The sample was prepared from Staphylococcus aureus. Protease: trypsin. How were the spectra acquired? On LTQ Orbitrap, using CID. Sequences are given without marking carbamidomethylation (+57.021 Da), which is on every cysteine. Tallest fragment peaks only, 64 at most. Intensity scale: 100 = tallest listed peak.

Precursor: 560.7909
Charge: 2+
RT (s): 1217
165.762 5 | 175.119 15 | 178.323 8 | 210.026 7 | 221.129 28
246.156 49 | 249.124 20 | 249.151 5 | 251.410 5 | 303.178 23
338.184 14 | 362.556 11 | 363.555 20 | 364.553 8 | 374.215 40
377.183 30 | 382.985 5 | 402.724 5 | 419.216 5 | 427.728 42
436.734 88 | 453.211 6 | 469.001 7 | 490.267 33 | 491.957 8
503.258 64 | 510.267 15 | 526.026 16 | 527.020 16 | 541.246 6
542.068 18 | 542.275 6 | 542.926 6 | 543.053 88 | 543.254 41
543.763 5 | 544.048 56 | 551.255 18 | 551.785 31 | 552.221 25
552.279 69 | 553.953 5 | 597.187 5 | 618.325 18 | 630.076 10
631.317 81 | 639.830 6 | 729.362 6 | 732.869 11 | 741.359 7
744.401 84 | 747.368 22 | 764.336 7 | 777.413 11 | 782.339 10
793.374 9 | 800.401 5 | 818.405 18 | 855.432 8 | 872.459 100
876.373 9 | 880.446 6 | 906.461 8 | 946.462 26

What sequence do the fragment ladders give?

The neutral mass calculated from the precursor m/z 560.7909 and charge 2+ is 1119.567 Da.

The y series goes from the C-terminus, and its starting value is water plus a proton (19.018):
y1 175.119: +156.101 = R
y2 303.178: +128.059 = Q
y3 374.215: +71.037 = A
y4 503.258: +129.043 = E
y5 631.317: +128.059 = Q
y6 744.401: +113.084 = L/I
y7 872.459: +128.058 = Q
Delta (MH+ - last y): 248.12 = possibly F + T (order not shown)

b ladder, read from the N-terminal end, beginning with a proton (1.007):
b2 249.124: +248.117 = possibly F + T (order not shown)
b3 377.183: +128.059 = Q
b4 490.267: +113.084 = L/I
b5 618.325: +128.058 = Q
b6 747.368: +129.043 = E
b7 818.405: +71.037 = A
b8 946.462: +128.057 = Q
Whole peptide (MH+, less water) minus the last b ion: 156.10 = R

Together the steps give [248.117]QLQEAQR, with each open stretch written as its mass. I and L are not distinguished.

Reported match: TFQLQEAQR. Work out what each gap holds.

248.117 Da is TF, whose residues add up to 248.116.
Peptide mass: 1119.567 Da (calculated).

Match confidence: 99%
Fragment assignments: 872.459: y7; 436.734: y7^2+; 744.401: y6; 631.317: y5; 552.279: precursor-NH3^2+; 503.258: y4; 427.728: y7-H2O^2+; 374.215: y3; 490.267: b4; 551.785: precursor-H2O^2+; 377.183: b3; 221.129: a2; 946.462: b8; 303.178: y2; 747.368: b6; 249.124: b2; 818.405: b7; 618.325: b5; 510.267: y8^2+; 175.119: y1; 855.432: y7-NH3; 729.362: b6-H2O; 800.401: b7-H2O